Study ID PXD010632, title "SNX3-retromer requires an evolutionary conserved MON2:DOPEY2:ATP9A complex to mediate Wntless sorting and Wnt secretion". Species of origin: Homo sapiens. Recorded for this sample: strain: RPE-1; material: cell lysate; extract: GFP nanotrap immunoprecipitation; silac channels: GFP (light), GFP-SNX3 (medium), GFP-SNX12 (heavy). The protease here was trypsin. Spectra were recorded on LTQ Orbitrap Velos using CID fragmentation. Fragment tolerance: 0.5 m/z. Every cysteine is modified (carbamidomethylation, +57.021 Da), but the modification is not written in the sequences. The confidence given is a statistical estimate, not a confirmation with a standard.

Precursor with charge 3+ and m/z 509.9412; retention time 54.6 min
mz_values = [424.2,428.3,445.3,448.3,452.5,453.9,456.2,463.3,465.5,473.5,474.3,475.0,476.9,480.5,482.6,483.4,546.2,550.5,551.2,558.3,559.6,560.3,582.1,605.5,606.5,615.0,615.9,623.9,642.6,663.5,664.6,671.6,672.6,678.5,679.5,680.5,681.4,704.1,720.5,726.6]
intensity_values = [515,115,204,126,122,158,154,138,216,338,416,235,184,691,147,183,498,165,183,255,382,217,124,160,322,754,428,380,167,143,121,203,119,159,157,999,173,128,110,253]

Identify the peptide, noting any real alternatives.
APLQGDHNHLFIR[Label:13C(6)15N(4)]
Est. probability: 99%

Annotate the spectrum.
ion	m/z
y3+	445.3
y4+	558.3
y9++	559.6
y10++	623.9
y11++	680.5

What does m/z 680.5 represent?
m/z 680.5 represents y11++, namely the last 11 residues (LQGDHNHLFIR), charge 2+.